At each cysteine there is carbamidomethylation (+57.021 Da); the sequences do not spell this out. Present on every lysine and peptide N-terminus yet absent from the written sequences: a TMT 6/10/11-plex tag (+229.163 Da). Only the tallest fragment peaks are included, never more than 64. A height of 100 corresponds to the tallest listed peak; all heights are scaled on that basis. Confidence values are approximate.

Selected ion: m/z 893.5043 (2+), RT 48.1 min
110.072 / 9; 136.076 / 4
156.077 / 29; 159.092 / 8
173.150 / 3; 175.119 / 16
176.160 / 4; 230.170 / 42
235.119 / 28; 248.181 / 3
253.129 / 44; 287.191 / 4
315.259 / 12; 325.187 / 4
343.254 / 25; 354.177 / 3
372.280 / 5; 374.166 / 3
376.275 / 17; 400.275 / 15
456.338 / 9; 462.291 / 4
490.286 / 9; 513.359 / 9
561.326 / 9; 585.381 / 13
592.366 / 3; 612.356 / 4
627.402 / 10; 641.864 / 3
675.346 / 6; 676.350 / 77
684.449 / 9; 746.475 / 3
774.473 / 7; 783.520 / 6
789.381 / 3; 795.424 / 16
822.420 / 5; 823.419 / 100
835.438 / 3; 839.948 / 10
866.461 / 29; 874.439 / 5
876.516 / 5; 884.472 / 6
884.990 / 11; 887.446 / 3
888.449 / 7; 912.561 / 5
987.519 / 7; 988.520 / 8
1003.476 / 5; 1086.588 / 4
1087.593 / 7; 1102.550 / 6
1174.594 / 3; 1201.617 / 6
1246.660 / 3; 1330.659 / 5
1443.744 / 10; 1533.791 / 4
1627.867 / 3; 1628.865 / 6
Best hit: ILEVVEQANGLSER
Probability correct: 99%
Lower-ranked matches: -
Modified residues: only the fixed ones
Formula: C74[13C]4H133N20[15N]O26
Theoretical neutral mass: 1784.9835 Da
Precursor mass error: +5.9 ppm
Share of listed intensity explained: 26%
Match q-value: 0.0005
Neutral mass: 1784.994 Da
Peak labels: 175.119: y1, 675.346: y6, 874.439: y8, 1003.476: y9, 1102.550: y10, 1201.617: y11, 1330.659: y12, 1443.744: y13, 343.254: b1, 456.338: b2, 585.381: b3, 684.449: b4, 783.520: b5, 912.561: b6, 374.166: y3-NH3, 315.259: a1, 884.990: parent-NH3++, 230.170: intact tag

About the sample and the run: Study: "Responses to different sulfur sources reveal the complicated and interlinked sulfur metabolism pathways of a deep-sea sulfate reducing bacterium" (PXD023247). The sample under study is from Oceanidesulfovibrio marinus. Experimental condition: run type: fraction series; strain: CS1; material: cells. The peptides result from digestion with trypsin. Fragmentation: HCD; instrument: Q Exactive Plus.